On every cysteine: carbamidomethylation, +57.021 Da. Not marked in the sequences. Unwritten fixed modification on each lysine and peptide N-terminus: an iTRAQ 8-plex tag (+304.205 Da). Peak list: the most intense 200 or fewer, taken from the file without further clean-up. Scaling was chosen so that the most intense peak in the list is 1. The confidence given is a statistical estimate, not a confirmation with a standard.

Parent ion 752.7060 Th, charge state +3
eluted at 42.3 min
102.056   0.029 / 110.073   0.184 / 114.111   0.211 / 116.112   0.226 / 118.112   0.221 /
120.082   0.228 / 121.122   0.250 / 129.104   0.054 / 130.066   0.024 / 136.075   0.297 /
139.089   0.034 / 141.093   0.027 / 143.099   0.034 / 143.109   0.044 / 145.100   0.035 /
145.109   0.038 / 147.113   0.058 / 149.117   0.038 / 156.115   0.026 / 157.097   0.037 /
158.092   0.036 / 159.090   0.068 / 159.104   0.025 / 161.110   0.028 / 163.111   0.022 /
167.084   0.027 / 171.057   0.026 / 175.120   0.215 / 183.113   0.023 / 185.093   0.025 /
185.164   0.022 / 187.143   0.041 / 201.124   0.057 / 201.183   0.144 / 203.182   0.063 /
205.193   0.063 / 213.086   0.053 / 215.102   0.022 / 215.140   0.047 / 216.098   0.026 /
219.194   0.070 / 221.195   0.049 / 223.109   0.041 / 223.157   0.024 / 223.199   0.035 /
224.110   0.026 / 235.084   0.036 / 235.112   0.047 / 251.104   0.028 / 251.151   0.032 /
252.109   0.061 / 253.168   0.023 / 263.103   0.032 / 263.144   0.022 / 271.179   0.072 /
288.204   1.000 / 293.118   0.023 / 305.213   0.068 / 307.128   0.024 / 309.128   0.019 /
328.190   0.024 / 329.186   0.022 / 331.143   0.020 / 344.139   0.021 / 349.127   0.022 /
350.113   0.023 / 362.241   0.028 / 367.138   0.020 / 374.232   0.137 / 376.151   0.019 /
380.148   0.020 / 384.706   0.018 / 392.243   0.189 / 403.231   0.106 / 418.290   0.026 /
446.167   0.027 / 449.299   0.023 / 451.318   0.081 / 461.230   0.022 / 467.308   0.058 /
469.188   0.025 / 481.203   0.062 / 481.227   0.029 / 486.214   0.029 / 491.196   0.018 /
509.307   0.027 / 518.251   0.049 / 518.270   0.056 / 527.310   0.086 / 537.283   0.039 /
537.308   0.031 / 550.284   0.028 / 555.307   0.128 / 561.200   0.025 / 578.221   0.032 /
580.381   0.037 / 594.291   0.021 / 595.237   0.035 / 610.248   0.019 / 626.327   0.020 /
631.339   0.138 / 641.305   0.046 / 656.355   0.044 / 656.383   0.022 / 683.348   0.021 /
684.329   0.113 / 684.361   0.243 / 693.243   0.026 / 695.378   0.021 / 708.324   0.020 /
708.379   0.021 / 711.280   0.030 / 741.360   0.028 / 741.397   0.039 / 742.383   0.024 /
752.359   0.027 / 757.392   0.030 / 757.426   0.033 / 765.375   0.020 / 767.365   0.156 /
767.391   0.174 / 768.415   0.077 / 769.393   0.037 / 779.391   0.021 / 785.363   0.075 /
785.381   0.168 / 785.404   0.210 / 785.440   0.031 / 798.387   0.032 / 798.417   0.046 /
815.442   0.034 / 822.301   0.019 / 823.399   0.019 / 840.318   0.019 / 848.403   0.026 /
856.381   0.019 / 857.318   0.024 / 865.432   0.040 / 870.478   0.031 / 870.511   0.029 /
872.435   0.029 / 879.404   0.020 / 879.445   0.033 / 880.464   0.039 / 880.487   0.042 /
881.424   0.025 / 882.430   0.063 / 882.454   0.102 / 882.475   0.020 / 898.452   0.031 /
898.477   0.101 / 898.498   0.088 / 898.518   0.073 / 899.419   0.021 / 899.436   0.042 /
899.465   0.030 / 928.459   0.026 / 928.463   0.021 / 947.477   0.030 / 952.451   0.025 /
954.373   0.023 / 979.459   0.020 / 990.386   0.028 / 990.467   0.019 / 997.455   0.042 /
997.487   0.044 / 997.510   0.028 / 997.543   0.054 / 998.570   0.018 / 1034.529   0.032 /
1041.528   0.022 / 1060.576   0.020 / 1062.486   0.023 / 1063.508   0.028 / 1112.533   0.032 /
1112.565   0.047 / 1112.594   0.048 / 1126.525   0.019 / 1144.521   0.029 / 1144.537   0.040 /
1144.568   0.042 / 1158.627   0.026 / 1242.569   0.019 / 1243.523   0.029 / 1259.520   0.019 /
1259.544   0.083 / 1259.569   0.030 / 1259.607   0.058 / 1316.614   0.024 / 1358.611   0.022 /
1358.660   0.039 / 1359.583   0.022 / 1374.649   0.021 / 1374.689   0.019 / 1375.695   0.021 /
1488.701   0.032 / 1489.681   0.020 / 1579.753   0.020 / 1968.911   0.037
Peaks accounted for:
ion	m/z
y1 +R	175.120
y2 +I	288.204
y3 +D	403.231
y4 +D	518.251
y5 +L	631.339
y6 +H	768.415
y6^2+	384.706
y7 +N	882.454
y8 +D	997.455
y9 +F	1144.537
y10 +D	1259.569
y11 +V	1358.660
b1 +S	392.243
b2 +Y	555.307
b3 +E	684.361
b4 +T	785.404
b5 +L	898.477
b6 +V	997.543
b7 +D	1112.565
b9 +FD	1374.689
b10 +N	1488.701
b14	1968.911
y1-NH3	158.092
y2-NH3	271.179
y7-NH3	865.432
y8-H2O	979.459
y9-H2O	1126.525
b4-H2O	767.391
b5-H2O	880.464
a2	527.310
a3	656.355
TL-CO internal	187.143
VD internal	215.102
TL internal	215.140
HL-CO internal	223.157
HL internal	251.151
NH internal	252.109
DF internal	263.103
DNH internal	367.138
HLDD internal	481.203
imm E	102.056
imm H	110.073
imm Y	136.075
intact tag	305.213
tag reporter	114.111
tag reporter	116.112
tag reporter	118.112
tag reporter	121.122
b9 M+1	1375.695
Possible peptides:
  SYETLVDFDNHLDDIR | very strong, 99%
Mods: only the fixed ones
Error: -2.3 ppm
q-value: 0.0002
Protein: MPN domain-containing protein (EMC8, A0ABI7WGR1)
Taxon: Felis catus
Neutral mass: 2255.096 Da
Order not shown by the fragments: none

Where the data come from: Sample species: Felis catus. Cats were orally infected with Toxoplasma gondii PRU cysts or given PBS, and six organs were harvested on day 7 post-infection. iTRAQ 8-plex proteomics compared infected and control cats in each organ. The sample: time: 7 days post-infection. Enzyme used for proteolysis: trypsin. MS instrument: TripleTOF 5600.